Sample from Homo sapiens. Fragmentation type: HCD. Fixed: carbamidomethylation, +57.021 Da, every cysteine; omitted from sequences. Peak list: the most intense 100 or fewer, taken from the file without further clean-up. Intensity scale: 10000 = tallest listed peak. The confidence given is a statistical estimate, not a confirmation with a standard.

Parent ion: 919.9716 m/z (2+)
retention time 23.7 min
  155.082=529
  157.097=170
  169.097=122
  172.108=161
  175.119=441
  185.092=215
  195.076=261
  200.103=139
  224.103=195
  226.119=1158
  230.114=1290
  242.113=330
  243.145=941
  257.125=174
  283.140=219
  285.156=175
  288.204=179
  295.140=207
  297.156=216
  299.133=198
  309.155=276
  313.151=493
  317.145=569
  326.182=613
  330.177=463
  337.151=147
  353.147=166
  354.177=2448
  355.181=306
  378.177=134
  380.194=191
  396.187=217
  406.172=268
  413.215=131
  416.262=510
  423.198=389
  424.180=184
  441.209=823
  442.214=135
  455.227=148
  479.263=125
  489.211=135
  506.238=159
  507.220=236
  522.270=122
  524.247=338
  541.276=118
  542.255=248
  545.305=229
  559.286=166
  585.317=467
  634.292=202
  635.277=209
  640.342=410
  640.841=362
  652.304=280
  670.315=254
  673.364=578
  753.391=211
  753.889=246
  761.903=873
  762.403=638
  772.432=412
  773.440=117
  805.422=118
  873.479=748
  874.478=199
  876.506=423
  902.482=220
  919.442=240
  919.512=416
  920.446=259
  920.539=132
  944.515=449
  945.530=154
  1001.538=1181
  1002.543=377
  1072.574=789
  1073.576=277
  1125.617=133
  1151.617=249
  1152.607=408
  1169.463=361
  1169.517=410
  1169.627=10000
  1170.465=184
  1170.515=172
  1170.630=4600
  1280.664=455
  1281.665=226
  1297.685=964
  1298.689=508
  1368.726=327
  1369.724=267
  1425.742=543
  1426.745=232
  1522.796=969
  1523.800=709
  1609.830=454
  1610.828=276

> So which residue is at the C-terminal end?
Arginine, i.e. R.

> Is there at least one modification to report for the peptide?
No, none to report.

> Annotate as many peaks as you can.
175.12 y(1) +R, 288.20 y(2) +L, 416.26 y(3) +Q, 545.31 y(4) +E, 673.36 y(5) +Q, 772.43 y(6) +V, 873.48 y(7) +T, 944.52 y(8) +A, 1001.54 y(9) +G, 1072.57 y(10) +A, 1169.63 y(11) +P, 585.32 y(11)++, 1297.69 y(12) +Q, 1368.73 y(13) +A, 1425.74 y(14) +G, 1522.80 y(15) +P, 761.90 y(15)++, 1609.83 y(16) +S, 805.42 y(16)++, 230.11 b(2) +TQ, 317.15 b(3) +S, 542.26 b(6) +PGA, 670.32 b(7) +Q, 1151.62 y(11)-H2O, 1152.61 y(11)-NH3, 1280.66 y(12)-NH3, 640.34 y(12)-H2O++, 753.39 y(15)-NH3++, 299.13 b(3)-H2O, 396.19 b(4)-H2O, 524.25 b(6)-H2O, 652.30 b(7)-H2O, 155.08 int. PG, 157.10 int. SP-CO, 169.10 int. PA, 172.11 int. AQ-CO, 185.09 int. SP, 200.10 int. AQ, 224.10 int. SPG-H2O, 226.12 int. QP, 242.11 int. SPG, 257.13 int. GAQ, 295.14 int. QSP-H2O, 297.16 int. AQP, 313.15 int. QSP, 354.18 int. PGAQ, 522.27 int. PGAQPA, 355.18 int. PGAQ 13C, 640.84 y(12)-H2O++ 13C, 753.89 y(15)-NH3++ 13C, 762.40 y(15)++ 13C, 773.44 y(6) 13C, 874.48 y(7) 13C, 1002.54 y(9) 13C, 1073.58 y(10) 13C, 1170.63 y(11) 13C, 1281.67 y(12)-NH3 13C, 1298.69 y(12) 13C, 1369.72 y(13) 13C, 1426.75 y(14) 13C, 1523.80 y(15) 13C, 1610.83 y(16) 13C

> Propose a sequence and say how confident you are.
TQSPGAQPAGATVQEQLR
Assignment confidence: almost certain
Could also be: none in contention

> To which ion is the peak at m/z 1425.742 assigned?
The peak at m/z 1425.742 is assigned to y(14), which represents the last 14 residues (GAQPAGATVQEQLR), charge 1+.

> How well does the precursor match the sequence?
The error is +0.2 ppm, given a calculated m/z of 919.9714.

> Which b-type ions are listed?
b2, b3, b6 and b7.